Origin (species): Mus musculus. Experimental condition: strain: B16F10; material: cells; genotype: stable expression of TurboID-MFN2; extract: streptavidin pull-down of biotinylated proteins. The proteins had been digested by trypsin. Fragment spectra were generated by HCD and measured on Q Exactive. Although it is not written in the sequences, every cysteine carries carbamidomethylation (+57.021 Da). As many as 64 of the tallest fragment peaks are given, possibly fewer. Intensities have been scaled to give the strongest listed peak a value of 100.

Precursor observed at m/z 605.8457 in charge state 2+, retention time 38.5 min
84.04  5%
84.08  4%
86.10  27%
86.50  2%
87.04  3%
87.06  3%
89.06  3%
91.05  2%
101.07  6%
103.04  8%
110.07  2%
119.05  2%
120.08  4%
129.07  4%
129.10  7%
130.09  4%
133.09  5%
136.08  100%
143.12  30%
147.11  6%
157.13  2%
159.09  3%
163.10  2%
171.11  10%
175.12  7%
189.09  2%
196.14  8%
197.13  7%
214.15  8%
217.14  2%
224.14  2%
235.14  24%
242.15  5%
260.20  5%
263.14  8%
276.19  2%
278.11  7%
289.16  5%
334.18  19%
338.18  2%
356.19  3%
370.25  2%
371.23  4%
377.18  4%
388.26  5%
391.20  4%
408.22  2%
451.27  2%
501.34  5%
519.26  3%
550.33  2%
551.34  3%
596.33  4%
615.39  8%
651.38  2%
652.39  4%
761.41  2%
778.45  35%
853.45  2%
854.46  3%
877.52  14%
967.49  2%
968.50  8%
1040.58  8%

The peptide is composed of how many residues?
Residues: 10.

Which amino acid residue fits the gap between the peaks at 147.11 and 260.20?
Spacing 113.09 -> leucine or isoleucine (L/I), residue mass 113.08.

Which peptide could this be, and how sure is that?
GLYVYNLQLK
Assignment confidence: confident

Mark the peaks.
[(147.11, "y1"), (260.20, "y2"), (388.26, "y3"), (501.34, "y4"), (615.39, "y5"), (778.45, "y6"), (877.52, "y7"), (1040.58, "y8"), (171.11, "b2"), (334.18, "b3"), (129.10, "y1-H2O"), (130.09, "y1-NH3"), (370.25, "y3-H2O"), (371.23, "y3-NH3"), (761.41, "y6-NH3"), (143.12, "a2"), (214.15, "int LQ-CO"), (235.14, "int YV-CO"), (242.15, "int LQ"), (263.14, "int YV"), (278.11, "int YN"), (356.19, "int NLQ"), (377.18, "int VYN"), (391.20, "int YNL"), (519.26, "int YNLQ"), (84.04, "Q-NH3 immonium"), (84.08, "K-NH3 immonium"), (86.10, "L/I immonium"), (87.06, "N immonium"), (101.07, "Q immonium"), (136.08, "Y immonium")]

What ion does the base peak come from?
The peak at m/z 136.08 belongs to Y immonium, i.e. the immonium ion of tyrosine.